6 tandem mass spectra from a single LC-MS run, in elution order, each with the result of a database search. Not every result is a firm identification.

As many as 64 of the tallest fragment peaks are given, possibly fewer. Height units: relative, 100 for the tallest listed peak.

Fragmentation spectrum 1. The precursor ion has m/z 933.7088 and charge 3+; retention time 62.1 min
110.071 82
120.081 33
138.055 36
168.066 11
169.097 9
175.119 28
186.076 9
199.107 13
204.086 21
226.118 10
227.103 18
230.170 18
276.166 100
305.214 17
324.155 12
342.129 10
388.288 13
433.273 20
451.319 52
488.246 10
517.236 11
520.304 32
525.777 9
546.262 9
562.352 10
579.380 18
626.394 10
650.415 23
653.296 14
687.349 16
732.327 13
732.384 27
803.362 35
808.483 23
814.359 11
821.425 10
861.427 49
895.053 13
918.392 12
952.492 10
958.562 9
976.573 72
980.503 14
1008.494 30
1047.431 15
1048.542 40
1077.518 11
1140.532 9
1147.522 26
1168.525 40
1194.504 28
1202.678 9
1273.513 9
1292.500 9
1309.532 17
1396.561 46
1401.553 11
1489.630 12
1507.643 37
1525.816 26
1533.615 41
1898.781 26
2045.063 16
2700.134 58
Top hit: [+304.2071]-QSPDEFC[+57.0215]HSDFEDASQGS[+79.9663]DTR, probability 0.90 or [+304.2071]-QSPDEFC[+57.0215]HSDFEDAS[+79.9663]QGSDTR, probability 0.05
Same sequence; the site is what is uncertain.
PTMs: a TMTpro tag on the N-terminus, carbamidomethylation on C7 and phosphorylation on S18
Precursor mass error: -1.5 ppm
Observed mass: 2798.105 Da
Peak assignments for the first candidate: 175.119 -> y1, 276.166 -> y2, 433.273 -> b1, 520.304 -> b2, 732.384 -> b4, 861.427 -> b5, 1008.494 -> b6, 1168.525 -> b7, 653.296 -> b8^2, 1507.643 -> b10, 1898.781 -> b13, 517.236 -> y5-98, 732.327 -> y7-98, 803.362 -> y8-98, 918.392 -> y9-98, 1047.431 -> y10-98, 1194.504 -> y11-98, 1309.532 -> y12-98, 1396.561 -> y13-98, 1533.615 -> y14-98, 1489.630 -> b10-18, 980.503 -> a6, 1140.532 -> a7, 342.129 -> PDE internal, 110.071 -> Imm-H, 120.081 -> Imm-F, 305.214 -> cleaved tag

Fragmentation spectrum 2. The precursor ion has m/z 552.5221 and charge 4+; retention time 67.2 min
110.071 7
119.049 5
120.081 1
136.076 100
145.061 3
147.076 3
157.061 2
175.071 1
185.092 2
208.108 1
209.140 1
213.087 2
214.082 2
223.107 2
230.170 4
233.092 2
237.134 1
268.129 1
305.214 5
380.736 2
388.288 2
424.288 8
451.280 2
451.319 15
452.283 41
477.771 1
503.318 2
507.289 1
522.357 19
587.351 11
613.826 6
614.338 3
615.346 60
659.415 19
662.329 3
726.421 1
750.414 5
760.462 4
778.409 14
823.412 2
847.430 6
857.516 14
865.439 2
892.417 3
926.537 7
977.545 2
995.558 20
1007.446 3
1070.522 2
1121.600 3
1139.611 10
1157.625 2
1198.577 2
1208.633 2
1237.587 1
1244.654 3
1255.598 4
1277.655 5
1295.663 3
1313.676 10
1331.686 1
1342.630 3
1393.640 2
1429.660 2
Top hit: [+304.2071]-FYYSSGSSS[+79.9663]PTHAK[+304.2071], probability 0.90 or [+304.2071]-FYYSSGSS[+79.9663]SPTHAK[+304.2071], probability 0.05
Same sequence; the site is what is uncertain.
PTMs: a TMTpro tag on the N-terminus, phosphorylation on S9 and a TMTpro tag on K14
Precursor mass error: -0.0 ppm
Observed mass: 2206.059 Da
Peak assignments for the first candidate: 451.319 -> y1, 522.357 -> y2, 659.415 -> y3, 760.462 -> y4, 380.736 -> y4^2, 857.516 -> y5, 1198.577 -> y8, 1255.598 -> y9, 1342.630 -> y10, 1429.660 -> y11, 452.283 -> b1, 615.346 -> b2, 778.409 -> b3, 865.439 -> b4, 926.537 -> y6-98, 507.289 -> y7-98^2, 1157.625 -> y9-98, 1237.587 -> y9-18, 1244.654 -> y10-98, 1331.686 -> y11-98, 847.430 -> b4-18, 424.288 -> a1, 587.351 -> a2, 750.414 -> a3, 145.061 -> SG internal, 147.076 -> SS-28 internal, 157.061 -> SS-18 internal, 175.071 -> SS internal, 110.071 -> Imm-H, 120.081 -> Imm-F, 136.076 -> Imm-Y, 305.214 -> cleaved tag

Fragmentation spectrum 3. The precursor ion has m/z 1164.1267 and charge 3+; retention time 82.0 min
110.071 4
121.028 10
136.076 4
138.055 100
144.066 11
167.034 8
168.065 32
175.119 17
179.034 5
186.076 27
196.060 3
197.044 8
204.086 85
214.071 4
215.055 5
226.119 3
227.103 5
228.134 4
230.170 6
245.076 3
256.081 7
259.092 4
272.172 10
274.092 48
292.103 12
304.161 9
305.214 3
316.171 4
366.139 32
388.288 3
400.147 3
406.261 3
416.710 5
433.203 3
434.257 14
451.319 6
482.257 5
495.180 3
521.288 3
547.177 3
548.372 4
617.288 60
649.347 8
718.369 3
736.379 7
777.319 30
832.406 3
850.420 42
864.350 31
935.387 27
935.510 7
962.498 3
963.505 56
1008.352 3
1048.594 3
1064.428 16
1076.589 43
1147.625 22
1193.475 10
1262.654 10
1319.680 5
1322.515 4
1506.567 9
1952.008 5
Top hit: [+304.2071]-ESQSNLIADGDGS[+79.9663]EVS[+79.9663]DEEEASC[+57.0215]PSEER, probability 0.99
PTMs: a TMTpro tag on the N-terminus, phosphorylation on S13, phosphorylation on S16 and carbamidomethylation on C23
Precursor mass error: -0.9 ppm
Observed mass: 3489.358 Da
Peak assignments: 175.119 -> y1, 304.161 -> y2, 433.203 -> y3, 617.288 -> y5, 777.319 -> y6, 864.350 -> y7, 935.387 -> y8, 1064.428 -> y9, 1193.475 -> y10, 1322.515 -> y11, 434.257 -> b1, 521.288 -> b2, 649.347 -> b3, 736.379 -> b4, 850.420 -> b5, 963.505 -> b6, 1076.589 -> b7, 1147.625 -> b8, 1262.654 -> b9, 1319.680 -> b10, 1506.567 -> y13-98, 718.369 -> b4-18, 832.406 -> b5-18, 406.261 -> a1, 935.510 -> a6, 1048.594 -> a7, 228.134 -> NL internal, 245.076 -> DE internal, 259.092 -> EE internal, 305.214 -> cleaved tag

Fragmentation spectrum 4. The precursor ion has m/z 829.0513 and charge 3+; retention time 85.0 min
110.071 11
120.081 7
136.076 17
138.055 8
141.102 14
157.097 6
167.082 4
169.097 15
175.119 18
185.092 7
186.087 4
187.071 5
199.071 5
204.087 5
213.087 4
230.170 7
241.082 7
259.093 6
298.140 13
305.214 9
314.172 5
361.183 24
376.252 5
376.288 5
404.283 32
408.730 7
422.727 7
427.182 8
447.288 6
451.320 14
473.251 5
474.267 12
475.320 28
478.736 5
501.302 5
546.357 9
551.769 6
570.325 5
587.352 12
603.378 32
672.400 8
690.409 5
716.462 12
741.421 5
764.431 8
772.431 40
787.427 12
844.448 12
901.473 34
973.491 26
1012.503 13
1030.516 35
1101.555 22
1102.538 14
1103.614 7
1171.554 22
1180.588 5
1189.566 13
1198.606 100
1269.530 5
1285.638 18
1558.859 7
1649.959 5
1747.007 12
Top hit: [+304.2071]-VAQS[+79.9663]DGEESPAEEGQLLGER, probability 0.99
PTMs: a TMTpro tag on the N-terminus and phosphorylation on S4
Precursor mass error: -0.9 ppm
Observed mass: 2484.132 Da
Peak assignments: 175.119 -> y1, 361.183 -> y3, 474.267 -> y4, 587.352 -> y5, 772.431 -> y7, 901.473 -> y8, 1030.516 -> y9, 1101.555 -> y10, 1198.606 -> y11, 1285.638 -> y12, 404.283 -> b1, 475.320 -> b2, 603.378 -> b3, 570.325 -> y5-17, 1012.503 -> y9-18, 1180.588 -> y11-18, 672.400 -> b4-98, 787.427 -> b5-98, 844.448 -> b6-98, 973.491 -> b7-98, 1102.538 -> b8-98, 1189.566 -> b9-98, 1269.530 -> b9-18, 376.288 -> a1, 141.102 -> PA-28 internal, 157.097 -> SP-28 internal, 167.082 -> SP-18 internal, 169.097 -> PA internal, 185.092 -> SP internal, 186.087 -> GQ internal, 187.071 -> GE internal, 241.082 -> EE-18 internal, 259.093 -> EE internal, 298.140 -> PAE internal, 427.182 -> PAEE internal, 305.214 -> cleaved tag

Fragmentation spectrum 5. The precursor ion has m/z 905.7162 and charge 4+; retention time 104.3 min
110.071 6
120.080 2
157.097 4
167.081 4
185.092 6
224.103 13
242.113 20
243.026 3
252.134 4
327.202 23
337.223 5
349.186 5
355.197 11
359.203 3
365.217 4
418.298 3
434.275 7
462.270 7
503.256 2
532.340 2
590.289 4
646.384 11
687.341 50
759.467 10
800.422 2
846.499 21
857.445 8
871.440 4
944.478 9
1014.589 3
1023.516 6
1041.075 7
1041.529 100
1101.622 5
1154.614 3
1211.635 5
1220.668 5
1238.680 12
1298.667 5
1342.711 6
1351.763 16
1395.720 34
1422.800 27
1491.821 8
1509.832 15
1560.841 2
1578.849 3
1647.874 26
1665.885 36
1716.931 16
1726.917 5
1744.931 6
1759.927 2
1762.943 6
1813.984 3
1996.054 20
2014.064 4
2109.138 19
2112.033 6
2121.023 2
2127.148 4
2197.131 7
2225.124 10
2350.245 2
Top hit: [+304.2071]-LNNLSPASHLASSS[+79.9663]PPPGLPSGLPSGLPSGSPSR, probability 0.75 or [+304.2071]-LNNLSPASHLASS[+79.9663]SPPPGLPSGLPSGLPSGSPSR, probability 0.20
Same sequence; the site is what is uncertain.
Observed mass: 3618.836 Da
Peak assignments for the first candidate: 359.203 -> y3, 503.256 -> y5, 252.134 -> y5^2, 590.289 -> y6, 687.341 -> y7, 800.422 -> y8, 857.445 -> y9, 944.478 -> y10, 1041.529 -> y11, 1154.614 -> y12, 1211.635 -> y13, 1298.667 -> y14, 1395.720 -> y15, 1759.927 -> y19, 418.298 -> b1, 532.340 -> b2, 646.384 -> b3, 759.467 -> b4, 846.499 -> b5, 1014.589 -> b7, 1101.622 -> b8, 1238.680 -> b9, 1351.763 -> b10, 1422.800 -> b11, 1509.832 -> b12, 2112.033 -> b18, 2225.124 -> b19, 1023.516 -> y11-18, 1220.668 -> b9-18, 1491.821 -> b12-18, 1578.849 -> b13-18, 1665.885 -> b14-98, 1762.943 -> b15-98, 2014.064 -> b18-98, 2127.148 -> b19-98, 2197.131 -> a19, 157.097 -> SP-28 internal, 167.081 -> SP-18 internal, 185.092 -> SP internal, 224.103 -> PSG-18 internal, 242.113 -> PSG internal, 349.186 -> PPPG internal, 355.197 -> GLPS internal, 365.217 -> PPGL internal, 462.270 -> PPPGL internal, 110.071 -> Imm-H

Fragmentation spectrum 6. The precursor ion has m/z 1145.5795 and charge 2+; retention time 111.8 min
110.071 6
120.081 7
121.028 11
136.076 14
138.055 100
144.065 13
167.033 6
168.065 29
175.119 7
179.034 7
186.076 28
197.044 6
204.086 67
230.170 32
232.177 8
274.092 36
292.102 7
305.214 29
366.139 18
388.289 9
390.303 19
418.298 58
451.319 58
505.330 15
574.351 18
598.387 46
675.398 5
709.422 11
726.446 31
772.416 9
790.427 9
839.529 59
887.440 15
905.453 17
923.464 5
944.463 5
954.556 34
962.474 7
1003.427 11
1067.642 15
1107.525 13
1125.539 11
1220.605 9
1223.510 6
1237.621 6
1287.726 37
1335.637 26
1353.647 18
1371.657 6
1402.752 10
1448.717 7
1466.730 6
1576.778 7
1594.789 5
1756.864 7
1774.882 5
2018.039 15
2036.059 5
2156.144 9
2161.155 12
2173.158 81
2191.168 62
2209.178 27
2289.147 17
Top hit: [+304.2071]-LSS[+79.9663]TDDGYIDLQFK[+304.2071], probability 0.70 or [+304.2071]-LSST[+79.9663]DDGYIDLQFK[+304.2071], probability 0.25
Same sequence; the site is what is uncertain.
Observed mass: 2289.144 Da
Peak assignments for the first candidate: 451.319 -> y1, 598.387 -> y2, 726.446 -> y3, 839.529 -> y4, 954.556 -> y5, 1067.642 -> y6, 1287.726 -> y8, 1402.752 -> y9, 418.298 -> b1, 505.330 -> b2, 1003.427 -> b6, 1223.510 -> b8, 709.422 -> y3-17, 1774.882 -> y13-98, 574.351 -> b3-98, 675.398 -> b4-98, 790.427 -> b5-98, 905.453 -> b6-98, 962.474 -> b7-98, 1125.539 -> b8-98, 1353.647 -> b10-98, 1466.730 -> b11-98, 1594.789 -> b12-98, 390.303 -> a1, 120.081 -> Imm-F, 136.076 -> Imm-Y, 305.214 -> cleaved tag

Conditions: The biological source of the sample is Rattus norvegicus. Recorded for this sample: material: hippocampus; time: young adult (8 weeks old at start); extract: phosphopeptide enrichment; tmt mix: ethanol gavage and water gavage rats; fraction: 3. For digestion, trypsin was used. The experiment used Q Exactive HF as its mass spectrometer.